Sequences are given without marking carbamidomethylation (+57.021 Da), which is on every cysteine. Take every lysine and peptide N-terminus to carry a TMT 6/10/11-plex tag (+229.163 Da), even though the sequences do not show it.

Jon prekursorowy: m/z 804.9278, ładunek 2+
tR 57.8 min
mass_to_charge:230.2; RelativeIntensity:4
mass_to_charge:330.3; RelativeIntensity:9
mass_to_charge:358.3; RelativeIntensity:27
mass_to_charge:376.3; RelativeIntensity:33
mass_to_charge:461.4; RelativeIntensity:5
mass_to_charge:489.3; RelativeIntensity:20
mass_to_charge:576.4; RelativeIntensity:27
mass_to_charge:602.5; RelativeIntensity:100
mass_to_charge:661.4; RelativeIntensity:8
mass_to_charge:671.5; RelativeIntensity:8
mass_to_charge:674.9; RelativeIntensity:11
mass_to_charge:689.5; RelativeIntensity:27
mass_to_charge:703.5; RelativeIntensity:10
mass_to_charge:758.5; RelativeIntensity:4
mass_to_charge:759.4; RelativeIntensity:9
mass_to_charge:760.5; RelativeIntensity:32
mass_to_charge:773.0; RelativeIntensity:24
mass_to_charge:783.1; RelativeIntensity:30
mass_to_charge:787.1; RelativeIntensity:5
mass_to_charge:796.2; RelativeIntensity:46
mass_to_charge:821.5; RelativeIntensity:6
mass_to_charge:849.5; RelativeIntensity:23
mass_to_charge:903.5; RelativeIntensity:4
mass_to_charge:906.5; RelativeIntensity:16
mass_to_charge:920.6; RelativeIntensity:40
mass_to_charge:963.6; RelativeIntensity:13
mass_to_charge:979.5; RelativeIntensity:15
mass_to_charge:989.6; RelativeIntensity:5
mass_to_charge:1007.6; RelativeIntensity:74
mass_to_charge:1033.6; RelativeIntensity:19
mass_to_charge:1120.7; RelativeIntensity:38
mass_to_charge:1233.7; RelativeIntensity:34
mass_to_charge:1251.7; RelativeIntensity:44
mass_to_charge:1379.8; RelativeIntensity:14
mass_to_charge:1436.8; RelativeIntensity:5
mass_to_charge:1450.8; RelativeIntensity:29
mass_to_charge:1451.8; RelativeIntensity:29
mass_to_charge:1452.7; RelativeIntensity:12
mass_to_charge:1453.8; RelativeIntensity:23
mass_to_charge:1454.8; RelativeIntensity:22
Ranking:
- QMSLCGTPEK - 0.99
Theoretical neutral mass: 1607.8417 Da | Precursor error: -0.4 ppm | Matched intensity: 74% | Bond coverage: 8 of 9 | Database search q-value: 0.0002
Assignments: 330.3 -> a1; 358.3 -> b1; 376.3 -> y1; 461.4 -> a2; 489.3 -> b2; 576.4 -> b3; 602.5 -> y3; 661.4 -> a4; 671.5 -> b4-18; 689.5 -> b4; 703.5 -> y4; 760.5 -> y5; 796.2 -> prec-18^2+; 821.5 -> a5; 849.5 -> b5; 903.5 -> y6-17; 906.5 -> b6; 920.6 -> y6; 979.5 -> a7; 989.6 -> b7-18; 1007.6 -> b7; 1033.6 -> y7; 1120.7 -> y8; 1233.7 -> b9; 1251.7 -> y9

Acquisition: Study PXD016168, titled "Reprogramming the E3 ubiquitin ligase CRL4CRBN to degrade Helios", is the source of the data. The biological source of the sample is Homo sapiens. The sample: run type: fraction series; strain: Jurkat; material: cells; health: T-cell acute lymphoblastic leukemia cell line; time: 4 hours; tmt channels: vehicle (DMSO) x3, ALV1 1 µM, ALV2 1 µM; fraction: 24. Digestion was done with trypsin. MS2 spectra: CID, acquired on Orbitrap Fusion Lumos. The fragment scans are low resolution (about ±0.5 m/z).